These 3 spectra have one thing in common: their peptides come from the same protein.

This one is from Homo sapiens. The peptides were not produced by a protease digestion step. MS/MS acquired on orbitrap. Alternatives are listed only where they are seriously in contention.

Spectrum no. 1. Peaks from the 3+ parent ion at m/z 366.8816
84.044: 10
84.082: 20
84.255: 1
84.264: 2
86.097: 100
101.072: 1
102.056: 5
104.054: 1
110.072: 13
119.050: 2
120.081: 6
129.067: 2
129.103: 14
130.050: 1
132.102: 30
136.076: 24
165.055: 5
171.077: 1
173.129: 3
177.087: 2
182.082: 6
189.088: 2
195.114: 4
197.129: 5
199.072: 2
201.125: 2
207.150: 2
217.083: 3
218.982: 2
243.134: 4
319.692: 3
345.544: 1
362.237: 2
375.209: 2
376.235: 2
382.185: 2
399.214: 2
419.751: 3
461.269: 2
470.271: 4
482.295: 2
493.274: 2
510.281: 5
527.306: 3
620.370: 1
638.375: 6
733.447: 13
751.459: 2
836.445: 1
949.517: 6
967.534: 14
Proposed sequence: [Gln->pyro-Glu]-QNRKKLSEL
Est. probability: 99%
Not ruled out: none found
Explained peaks:
84.044: a1
84.082: immonium K-NH3
86.097: immonium L/I
101.072: immonium Q
102.056: immonium E
132.102: y1
173.129: int(LS-CO)
189.088: int(SE-CO)
199.072: int(SE-H2O)
201.125: int(LS)
217.083: int(SE)
243.134: y2-H2O
319.692: b5^2
376.235: b6^2
382.185: b3
419.751: b7^2
461.269: y4
510.281: b4
620.370: b5-H2O
638.375: b5
733.447: b6-H2O
751.459: b6
949.517: b8-H2O
967.534: b8

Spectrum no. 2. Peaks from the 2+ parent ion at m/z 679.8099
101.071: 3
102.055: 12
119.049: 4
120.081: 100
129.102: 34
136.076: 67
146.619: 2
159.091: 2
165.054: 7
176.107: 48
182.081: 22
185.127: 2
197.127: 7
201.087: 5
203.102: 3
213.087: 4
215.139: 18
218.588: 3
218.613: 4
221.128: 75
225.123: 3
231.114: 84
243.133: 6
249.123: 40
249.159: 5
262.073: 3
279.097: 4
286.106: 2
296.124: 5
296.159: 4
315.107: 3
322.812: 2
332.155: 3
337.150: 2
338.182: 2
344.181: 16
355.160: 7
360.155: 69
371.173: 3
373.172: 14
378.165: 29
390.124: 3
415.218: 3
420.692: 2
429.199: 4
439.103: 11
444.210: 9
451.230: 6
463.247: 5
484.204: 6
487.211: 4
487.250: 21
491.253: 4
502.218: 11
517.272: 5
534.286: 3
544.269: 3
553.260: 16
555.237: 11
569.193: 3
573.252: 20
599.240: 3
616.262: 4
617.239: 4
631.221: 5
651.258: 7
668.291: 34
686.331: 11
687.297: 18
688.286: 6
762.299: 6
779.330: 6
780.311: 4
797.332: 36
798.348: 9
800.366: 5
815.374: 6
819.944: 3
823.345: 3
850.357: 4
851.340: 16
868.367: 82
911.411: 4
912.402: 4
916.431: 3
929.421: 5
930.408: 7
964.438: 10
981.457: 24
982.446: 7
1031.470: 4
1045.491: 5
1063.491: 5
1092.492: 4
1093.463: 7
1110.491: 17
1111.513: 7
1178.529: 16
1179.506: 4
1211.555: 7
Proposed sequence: FTELAEDKENY
Est. probability: 99%
Not ruled out: none found
Explained peaks:
102.055: immonium E
120.081: immonium F
136.076: immonium Y
182.081: y1
185.127: int(LA)
201.087: int(AE)
215.139: int(EL-CO)
221.128: a2
225.123: int(EL-H2O)
231.114: b2-H2O
243.133: int(EL)
249.123: b2
279.097: y2-NH3
296.124: y2
344.181: int(TEL)
355.160: int(EDK-H2O)
360.155: b3-H2O
373.172: int(EDK)
378.165: b3
415.218: int(TELA)
429.199: int(LAED)
444.210: int(AEDK)
487.211: int(DKEN)
491.253: b4
544.269: b5-H2O
553.260: y4
651.258: y5-NH3
668.291: y5
779.330: y6-H2O
780.311: y6-NH3
797.332: y6
850.357: y7-H2O
851.340: y7-NH3
868.367: y7
916.431: b8-H2O
964.438: y8-NH3
981.457: y8
1045.491: b9-H2O
1063.491: b9
1092.492: y9-H2O
1093.463: y9-NH3
1110.491: y9
1211.555: y10

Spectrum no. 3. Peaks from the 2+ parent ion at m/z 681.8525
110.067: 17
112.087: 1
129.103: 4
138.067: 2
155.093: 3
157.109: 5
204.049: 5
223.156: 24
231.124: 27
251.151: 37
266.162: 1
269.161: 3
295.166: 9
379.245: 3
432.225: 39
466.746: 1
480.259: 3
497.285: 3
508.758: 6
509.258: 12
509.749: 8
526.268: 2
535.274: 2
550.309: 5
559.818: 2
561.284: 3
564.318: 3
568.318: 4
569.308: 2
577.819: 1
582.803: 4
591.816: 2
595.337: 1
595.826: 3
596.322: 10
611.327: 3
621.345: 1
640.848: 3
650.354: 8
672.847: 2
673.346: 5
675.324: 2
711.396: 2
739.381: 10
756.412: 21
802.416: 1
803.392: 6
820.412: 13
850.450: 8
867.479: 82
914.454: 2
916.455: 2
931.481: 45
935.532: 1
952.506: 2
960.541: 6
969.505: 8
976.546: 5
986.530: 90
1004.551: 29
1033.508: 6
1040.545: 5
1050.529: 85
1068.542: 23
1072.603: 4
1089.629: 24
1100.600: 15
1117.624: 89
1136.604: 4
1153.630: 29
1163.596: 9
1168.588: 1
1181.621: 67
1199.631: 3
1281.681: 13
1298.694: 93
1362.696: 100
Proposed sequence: RM[Oxidation]KENQKHIY
Est. probability: 95%
Not ruled out: RM[Oxidation]EKNQKHIY [5%]
Explained peaks under the best match:
112.087: immonium R-NH3
295.166: y2
379.245: int(KHI)
432.225: y3
497.285: b4-CH4SO
526.268: b8-NH3^2
561.284: b4
582.803: b9-NH3^2
611.327: b5-CH4SO
672.847: precursor-H2O^2
673.346: precursor-NH3^2
675.324: b5
739.381: b6-CH4SO
802.416: y6
803.392: b6
867.479: b7-CH4SO
914.454: b7-NH3
931.481: b7
1040.545: a8
1050.529: b8-H2O
1068.542: b8
1117.624: b9-CH4SO
1153.630: a9
1181.621: b9
1362.696: precursor

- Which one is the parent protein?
  Heat shock protein HSP 90-alpha (HSP90AA1, P07900).

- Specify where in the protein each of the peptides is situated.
  FTELAEDKENY (424-434), QNRKKLSEL (454-462), RMKENQKHIY (483-492).

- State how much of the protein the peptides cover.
  30 of its 732 residues (4%).